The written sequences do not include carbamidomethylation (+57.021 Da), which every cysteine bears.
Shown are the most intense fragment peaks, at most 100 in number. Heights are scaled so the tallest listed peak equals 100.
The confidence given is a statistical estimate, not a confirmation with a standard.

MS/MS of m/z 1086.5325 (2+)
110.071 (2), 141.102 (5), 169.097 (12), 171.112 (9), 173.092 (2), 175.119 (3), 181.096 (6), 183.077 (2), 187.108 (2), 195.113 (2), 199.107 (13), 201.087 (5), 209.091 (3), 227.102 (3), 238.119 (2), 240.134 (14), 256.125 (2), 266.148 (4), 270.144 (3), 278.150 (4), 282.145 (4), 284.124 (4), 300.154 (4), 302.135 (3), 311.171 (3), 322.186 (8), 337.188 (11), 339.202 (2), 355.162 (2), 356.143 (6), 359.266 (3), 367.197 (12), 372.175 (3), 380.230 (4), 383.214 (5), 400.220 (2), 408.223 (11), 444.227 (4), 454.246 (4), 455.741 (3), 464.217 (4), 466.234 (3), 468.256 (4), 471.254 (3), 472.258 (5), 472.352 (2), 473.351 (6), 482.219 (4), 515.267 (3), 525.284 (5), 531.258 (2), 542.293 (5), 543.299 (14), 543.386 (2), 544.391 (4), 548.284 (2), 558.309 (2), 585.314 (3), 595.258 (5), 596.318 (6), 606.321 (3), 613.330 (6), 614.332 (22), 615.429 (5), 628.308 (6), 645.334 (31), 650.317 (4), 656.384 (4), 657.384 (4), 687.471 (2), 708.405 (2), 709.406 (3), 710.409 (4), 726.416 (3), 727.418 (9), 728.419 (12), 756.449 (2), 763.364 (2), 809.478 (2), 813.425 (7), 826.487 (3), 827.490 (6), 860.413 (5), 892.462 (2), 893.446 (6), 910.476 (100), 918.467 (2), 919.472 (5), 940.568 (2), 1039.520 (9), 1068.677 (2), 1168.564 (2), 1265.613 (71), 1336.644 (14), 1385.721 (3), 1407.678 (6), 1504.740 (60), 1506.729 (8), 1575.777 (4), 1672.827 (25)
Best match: EATPTPAPAAPEEPPAPPEFR
Confidence in the match: 99%
Modifications: none
Molecular formula: C98H146N24O32
Theoretical neutral mass: 2171.0535 Da
Error: -1.4 ppm
Share of listed intensity explained: 68%
Stretches of unproven order: E1-A2, P4-T5, P15-A16, P18-E19
Peak labels: 141.102 PA-CO internal, 169.097 PA internal, 171.112 TP-CO internal, 173.092 a2+, 175.119 y1+, 181.096 TP-H2O internal, 183.077 b2-H2O+, 195.113 PP internal, 199.107 TP internal, 201.087 b2+, 209.091 PE-H2O internal, 227.102 PE internal, 240.134 APA internal, 266.148 PAP internal, 270.144 ATP internal, 282.145 TPT-H2O internal, 284.124 b3-H2O+, 300.154 TPT internal, 302.135 b3+, 311.171 APAA internal, 322.186 y2+, 337.188 PAPA internal, 356.143 PEE internal, 367.197 PTPA internal, 408.223 PAPAA internal, 482.219 b5-H2O+, 531.258 y4-NH3+, 548.284 y4+, 628.308 y5-NH3+, 645.334 y5+, 650.317 b7-H2O+, 813.425 y7+, 892.462 y8-H2O+, 893.446 y8-NH3+, 910.476 y8+, 1039.520 y9+, 1168.564 y10+, 1265.613 y11+, 1336.644 y12+, 1407.678 y13+, 1504.740 y14+, 1575.777 y15+, 1672.827 y16+

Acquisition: Enzymatic digestion was performed using trypsin. Instrument used: Orbitrap Fusion Lumos.